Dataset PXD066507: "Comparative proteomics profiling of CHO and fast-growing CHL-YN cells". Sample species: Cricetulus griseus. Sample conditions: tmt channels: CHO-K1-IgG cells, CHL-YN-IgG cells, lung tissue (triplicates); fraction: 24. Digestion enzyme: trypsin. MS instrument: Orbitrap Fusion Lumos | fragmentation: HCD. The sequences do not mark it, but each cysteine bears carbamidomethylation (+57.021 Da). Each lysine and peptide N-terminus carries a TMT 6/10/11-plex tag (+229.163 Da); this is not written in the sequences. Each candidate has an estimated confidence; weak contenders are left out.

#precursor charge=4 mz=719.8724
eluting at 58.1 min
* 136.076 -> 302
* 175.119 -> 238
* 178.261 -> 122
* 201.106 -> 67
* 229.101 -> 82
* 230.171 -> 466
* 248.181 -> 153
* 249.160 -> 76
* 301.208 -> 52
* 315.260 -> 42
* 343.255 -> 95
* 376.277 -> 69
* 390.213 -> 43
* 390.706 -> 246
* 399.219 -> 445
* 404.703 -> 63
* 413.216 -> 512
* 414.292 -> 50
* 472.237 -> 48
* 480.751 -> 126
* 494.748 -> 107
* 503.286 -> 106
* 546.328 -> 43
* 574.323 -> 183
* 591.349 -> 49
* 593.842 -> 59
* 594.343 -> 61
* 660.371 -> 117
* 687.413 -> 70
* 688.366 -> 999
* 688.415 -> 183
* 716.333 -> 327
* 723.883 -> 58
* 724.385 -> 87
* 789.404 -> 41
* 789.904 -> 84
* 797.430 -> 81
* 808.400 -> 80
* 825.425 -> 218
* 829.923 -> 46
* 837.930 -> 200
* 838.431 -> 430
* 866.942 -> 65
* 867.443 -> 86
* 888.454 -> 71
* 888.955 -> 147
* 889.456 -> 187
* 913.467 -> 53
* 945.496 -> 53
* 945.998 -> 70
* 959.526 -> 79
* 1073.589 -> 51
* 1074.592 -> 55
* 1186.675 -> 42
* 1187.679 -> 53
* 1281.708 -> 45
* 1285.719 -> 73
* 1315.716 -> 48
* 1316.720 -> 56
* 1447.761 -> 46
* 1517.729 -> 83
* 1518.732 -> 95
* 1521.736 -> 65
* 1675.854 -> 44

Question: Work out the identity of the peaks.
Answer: imm Y at 136.076; y1 at 175.119; int PM-CO at 201.106; int PM at 229.101; cleaved tag at 230.171; a1 at 315.260; b1 at 343.255; b5-NH3(2+) at 404.703; b5(2+) at 413.216; b6(2+) at 494.748; b2 at 503.286; a3 at 546.328; b3 at 574.323; y9(2+) at 593.842; y9(2+) 13C at 594.343; a4 at 660.371; b4 at 688.366; y7 at 716.333; y11(2+) at 723.883; y11(2+) 13C at 724.385; y12(2+) at 789.404; a5 at 797.430; b5-NH3 at 808.400; b5 at 825.425; y13(2+) at 837.930; y14(2+) at 888.454; y14(2+) 13C at 888.955; y14(2+) 13C2 at 889.456; int PMMELK at 959.526; y8 at 1073.589; y8 13C at 1074.592; y9 at 1186.675; y9 13C at 1187.679; y10 at 1315.716; y10 13C at 1316.720

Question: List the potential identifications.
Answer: ICANHYITPMMELKPNAGSDR - 99%

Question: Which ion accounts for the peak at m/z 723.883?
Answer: The peak at m/z 723.883 comes from y11(2+), that is, the last 11 residues (MELKPNAGSDR), charge 2+.

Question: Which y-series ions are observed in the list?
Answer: y1, y7, y8, y9, y10, y11, y12, y13 and y14.